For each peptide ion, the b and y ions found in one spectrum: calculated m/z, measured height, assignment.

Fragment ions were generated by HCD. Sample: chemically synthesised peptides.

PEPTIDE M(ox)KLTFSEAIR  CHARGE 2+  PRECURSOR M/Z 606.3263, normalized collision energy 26
1064.6099:2 <y(9)>
1037.5336:2 <b(9)>
936.5149:77 <y(8)>
853.4124:1 <b(7)>
823.4308:100 <y(7)>
722.3832:29 <y(6)>
637.3378:5 <b(5)>
575.3148:19 <y(5)>
532.8086:7 <y(9)^2>
490.2694:9 <b(4)>
488.2827:4 <y(4)>
427.2098:2 <b(7)^2>
389.2217:39 <b(3)>
359.2401:7 <y(3)>
276.1376:42 <b(2)>
175.1190:9 <y(1)>

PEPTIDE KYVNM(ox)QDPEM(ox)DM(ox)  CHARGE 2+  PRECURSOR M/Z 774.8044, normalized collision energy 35
1383.5555:2 <b(11)>
1268.5286:3 <b(10)>
1121.4932:21 <b(9)>
992.4506:2 <b(8)>
895.3978:89 <b(7)>
780.3709:11 <b(6)>
769.2379:8 <y(6)>
654.2109:65 <y(5)>
652.3123:10 <b(5)>
561.2502:1 <b(9)^2>
557.1582:2 <y(4)>
505.2769:8 <b(4)>
496.7289:3 <b(8)^2>
448.2025:4 <b(7)^2>
428.1156:49 <y(3)>
391.2340:36 <b(3)>
292.1656:10 <b(2)>
281.0802:100 <y(2)>
166.0532:69 <y(1)>

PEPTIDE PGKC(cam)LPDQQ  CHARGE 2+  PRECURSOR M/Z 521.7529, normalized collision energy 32
945.4459:12 <y(8)>
896.4294:14 <b(8)>
768.3709:28 <b(7)>
653.3439:9 <b(6)>
600.2988:4 <y(5)>
556.2912:72 <b(5)>
487.2147:59 <y(4)>
448.7184:12 <b(8)^2>
443.2071:19 <b(4)>
390.1619:4 <y(3)>
384.6891:28 <b(7)^2>
283.1765:30 <b(3)>
275.1350:13 <y(2)>
155.0815:10 <b(2)>
147.0764:100 <y(1)>

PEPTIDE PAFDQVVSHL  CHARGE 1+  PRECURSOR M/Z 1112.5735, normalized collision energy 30
844.4199:13 <b(8)>
757.3879:37 <b(7)>
658.3195:100 <b(6)>
559.2511:86 <b(5)>
554.3297:24 <y(5)>
455.2613:43 <y(4)>
431.1925:78 <b(4)>
356.1928:37 <y(3)>
316.1656:36 <b(3)>
269.1608:59 <y(2)>
169.0972:28 <b(2)>

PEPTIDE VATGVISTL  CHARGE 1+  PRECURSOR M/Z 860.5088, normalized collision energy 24
729.4141:22 <b(8)>
690.4033:22 <y(7)>
628.3665:22 <b(7)>
589.3555:4 <y(6)>
541.3344:100 <b(6)>
532.3341:3 <y(5)>
433.2657:14 <y(4)>
428.2504:85 <b(5)>
329.1819:20 <b(4)>
320.1816:3 <y(3)>
233.1496:4 <y(2)>

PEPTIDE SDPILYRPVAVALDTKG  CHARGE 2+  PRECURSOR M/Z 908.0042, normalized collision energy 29
1611.8740:14 <b(15)>
1510.8264:31 <b(14)>
1402.8053:4 <y(13)>
1395.7994:12 <b(13)>
1289.7212:6 <y(12)>
1282.7155:15 <b(12)>
1211.6783:15 <b(11)>
1126.6578:4 <y(11)>
1112.6099:6 <b(10)>
1041.5728:4 <b(9)>
970.5568:4 <y(10)>
870.4882:3 <b(16)^2>
845.4516:6 <b(7)>
806.9747:100 <y(15)^2>
806.4407:4 <b(15)^2>
701.9062:3 <y(13)^2>
641.8613:4 <b(12)^2>
606.3428:3 <b(11)^2>
604.3301:8 <y(6)>
556.8086:3 <b(10)^2>
533.2930:6 <y(5)>
526.2871:5 <b(5)>
420.2089:12 <y(4)>
413.2031:6 <b(4)>
305.1819:31 <y(3)>
300.1190:9 <b(3)>
204.1343:18 <y(2)>

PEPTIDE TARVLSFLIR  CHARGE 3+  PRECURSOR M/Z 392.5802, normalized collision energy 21
888.5302:2 <b(8)>
775.4461:31 <b(7)>
748.4716:2 <y(6)>
635.3875:60 <y(5)>
628.3777:49 <b(6)>
548.3555:51 <y(4)>
541.3456:27 <b(5)>
537.8428:28 <y(9)^2>
502.3242:21 <y(8)^2>
428.2616:16 <b(4)>
401.2871:100 <y(3)>
388.2267:4 <b(7)^2>
329.1932:5 <b(3)>
318.1974:6 <y(5)^2>
314.6925:10 <b(6)^2>
288.2030:58 <y(2)>
274.6814:16 <y(4)^2>
271.1765:12 <b(5)^2>
214.6344:4 <b(4)^2>
201.1472:11 <y(3)^2>
175.1190:8 <y(1)>
173.0921:3 <b(2)>

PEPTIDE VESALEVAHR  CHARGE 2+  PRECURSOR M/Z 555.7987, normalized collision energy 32
1011.5218:14 <y(9)>
882.4792:100 <y(8)>
795.4471:23 <y(7)>
724.4100:44 <y(6)>
629.3141:2 <b(6)>
611.3260:54 <y(5)>
506.2645:10 <y(9)^2>
500.2715:3 <b(5)>
482.2834:33 <y(4)>
441.7432:18 <y(8)^2>
398.2272:4 <y(7)^2>
387.1874:6 <b(4)>
383.2150:21 <y(3)>
362.7086:8 <y(6)^2>
316.1503:12 <b(3)>
312.1779:9 <y(2)>
229.1183:46 <b(2)>
175.1190:14 <y(1)>

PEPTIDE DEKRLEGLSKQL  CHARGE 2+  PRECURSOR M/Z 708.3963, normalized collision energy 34
1156.6321:64 <b(10)>
1028.5371:31 <b(9)>
941.5051:41 <b(8)>
828.4210:14 <b(7)>
771.3995:27 <b(6)>
650.8828:8 <y(11)^2>
645.3930:4 <y(6)>
642.8489:100 <b(11)^2>
586.3615:9 <y(10)^2>
578.8196:53 <b(10)^2>
529.2729:9 <b(4)>
514.7722:7 <b(9)^2>
475.2875:8 <y(4)>
471.2562:2 <b(8)^2>
388.2554:13 <y(3)>
260.1605:28 <y(2)>
245.0768:46 <b(2)>
132.1019:9 <y(1)>

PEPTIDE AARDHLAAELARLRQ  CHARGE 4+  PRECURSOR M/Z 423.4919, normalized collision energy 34
639.3755:1 <y(11)^2>
570.8460:23 <y(10)^2>
551.2685:46 <b(5)>
540.6411:8 <y(14)^3>
516.9621:1 <y(13)^3>
514.3040:100 <y(9)^2>
478.7854:34 <y(8)^2>
468.2383:2 <b(9)^2>
443.2669:5 <y(7)^2>
426.5861:1 <y(11)^3>
416.2616:5 <y(3)>
414.2096:13 <b(4)>
403.7170:3 <b(8)^2>
378.7456:12 <y(6)^2>
368.1985:4 <b(7)^2>
332.6799:6 <b(6)^2>
322.2036:1 <y(5)^2>
303.1775:2 <y(2)>
299.1826:2 <b(3)>
276.1379:16 <b(5)^2>
215.1381:2 <y(5)^3>
147.0764:1 <y(1)>
143.0815:6 <b(2)>

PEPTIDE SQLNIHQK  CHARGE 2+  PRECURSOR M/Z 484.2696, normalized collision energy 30
821.4265:3 <b(7)>
752.4413:100 <y(6)>
693.3679:7 <b(6)>
639.3573:49 <y(5)>
556.3090:3 <b(5)>
525.3143:18 <y(4)>
443.2249:8 <b(4)>
440.7536:3 <y(7)^2>
412.2303:38 <y(3)>
376.7243:6 <y(6)^2>
347.1876:2 <b(6)^2>
329.1819:10 <b(3)>
320.1823:1 <y(5)^2>
275.1714:15 <y(2)>
216.0979:97 <b(2)>
147.1128:12 <y(1)>

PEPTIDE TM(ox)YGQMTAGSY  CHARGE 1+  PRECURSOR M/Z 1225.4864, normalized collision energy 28
1044.4125:15 <b(10)>
977.4033:37 <y(9)>
957.3805:21 <b(9)>
900.3590:42 <b(8)>
829.3219:46 <b(7)>
814.3400:13 <y(8)>
757.3185:13 <y(7)>
728.2742:83 <b(6)>
629.2599:36 <y(6)>
597.2337:100 <b(5)>
498.2195:22 <y(5)>
469.1751:29 <b(4)>
412.1537:44 <b(3)>
249.0903:70 <b(2)>